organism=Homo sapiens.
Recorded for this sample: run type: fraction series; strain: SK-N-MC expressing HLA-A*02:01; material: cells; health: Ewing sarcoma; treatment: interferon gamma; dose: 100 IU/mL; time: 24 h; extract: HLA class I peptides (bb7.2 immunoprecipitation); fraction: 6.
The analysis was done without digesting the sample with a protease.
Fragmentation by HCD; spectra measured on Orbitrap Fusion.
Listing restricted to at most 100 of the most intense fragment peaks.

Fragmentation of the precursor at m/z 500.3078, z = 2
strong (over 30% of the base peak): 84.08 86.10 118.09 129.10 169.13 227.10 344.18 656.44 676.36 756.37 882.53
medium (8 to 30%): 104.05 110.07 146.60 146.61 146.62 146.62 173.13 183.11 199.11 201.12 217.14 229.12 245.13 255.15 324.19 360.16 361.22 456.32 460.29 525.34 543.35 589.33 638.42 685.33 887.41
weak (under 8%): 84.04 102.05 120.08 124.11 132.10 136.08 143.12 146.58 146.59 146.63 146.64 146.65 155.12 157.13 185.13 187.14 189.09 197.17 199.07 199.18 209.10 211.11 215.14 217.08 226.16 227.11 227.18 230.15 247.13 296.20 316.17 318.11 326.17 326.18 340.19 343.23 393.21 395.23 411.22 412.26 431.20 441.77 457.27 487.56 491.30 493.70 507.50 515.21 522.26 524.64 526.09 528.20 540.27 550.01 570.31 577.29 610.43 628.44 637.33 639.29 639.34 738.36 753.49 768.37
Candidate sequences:
1) KTLLSIPEV - 0.99
Mods: none; Chemical formula: C46H82N10O14; Theoretical neutral mass: 998.6012 Da; Precursor error: -0.2 ppm; Explained intensity: 43%; Backbone bonds with an ion: 7 of 8; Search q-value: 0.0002; Source protein: Sperm-associated antigen 5 (SPAG5, Q96R06); Taxon: Homo sapiens
Peak labels:
118.09 → y1 +V
247.13 → y2 +E
344.18 → y3 +P
457.27 → y4 +I
230.15 → b2 +KT
343.23 → b3 +L
456.32 → b4 +L
543.35 → b5 +S
656.44 → b6 +I
753.49 → b7 +P
882.53 → b8 +E
441.77 → b8^2+
229.12 → y2-H2O
326.17 → y3-H2O
525.34 → b5-H2O
638.42 → b6-H2O
628.44 → a6
491.30 → precursor-H2O^2+
340.19 → internal-IPE
84.04 → imm E-H2O
84.08 → imm K-NH3
86.10 → imm L/I
102.05 → imm E
Probably mixed in: LMADMLAHV (2+), giving b2 245.13, y2 255.15, b3 316.17, y3 326.18, b4 431.20, y5 570.31, y6 685.33, y7 756.37, y8 887.41